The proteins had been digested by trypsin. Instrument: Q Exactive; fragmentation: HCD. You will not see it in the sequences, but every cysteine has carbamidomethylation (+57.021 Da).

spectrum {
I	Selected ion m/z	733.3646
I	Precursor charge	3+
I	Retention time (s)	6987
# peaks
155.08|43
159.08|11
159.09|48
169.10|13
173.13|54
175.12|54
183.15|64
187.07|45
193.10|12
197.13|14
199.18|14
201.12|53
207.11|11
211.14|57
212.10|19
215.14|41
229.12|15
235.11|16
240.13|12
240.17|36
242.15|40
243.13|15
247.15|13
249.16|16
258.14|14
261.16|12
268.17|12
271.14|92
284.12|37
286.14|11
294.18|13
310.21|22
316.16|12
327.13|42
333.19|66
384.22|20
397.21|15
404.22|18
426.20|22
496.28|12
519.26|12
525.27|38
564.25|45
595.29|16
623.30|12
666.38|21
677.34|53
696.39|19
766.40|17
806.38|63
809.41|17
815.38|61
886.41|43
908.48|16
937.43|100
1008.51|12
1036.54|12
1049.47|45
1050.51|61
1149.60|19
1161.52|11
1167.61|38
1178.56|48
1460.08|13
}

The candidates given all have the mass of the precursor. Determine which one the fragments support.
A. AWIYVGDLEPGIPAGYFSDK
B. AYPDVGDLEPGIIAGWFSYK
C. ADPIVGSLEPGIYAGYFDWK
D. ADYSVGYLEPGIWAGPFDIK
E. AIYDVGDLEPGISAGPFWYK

Option: C; peptide: ADPIVGSLEPGIYAGYFDWK. The matched b and y ions number 0 for A, 2 for B, 11 for C, 1 for D and 0 for E.

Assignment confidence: very strong
Matched peaks:
159.08,a_2+
159.09,immonium W
187.07,b_2+
240.13,GSL-H2O internal
258.14,GSL internal
268.17,PGI internal
284.12,b_3+
310.21,PIV internal
316.16,y_2-NH3+
333.19,y_2+
397.21,b_4+
496.28,b_5+
595.29,y_4+
815.38,y_6+
886.41,y_7+
1036.54,b_11+
1049.47,y_8+
1149.60,b_12+
Probably co-isolated: AAQLPNDVVLQIMELCGATR, 3+, precursor 733.71. Ions: y_1+ 175.12, b_3+ 271.14, b_4+ 384.22, y_4+ 404.22, y_5+ 564.25, y_6+ 677.34, y_7+ 806.38, y_8+ 937.43, y_9+ 1050.51, y_10+ 1178.56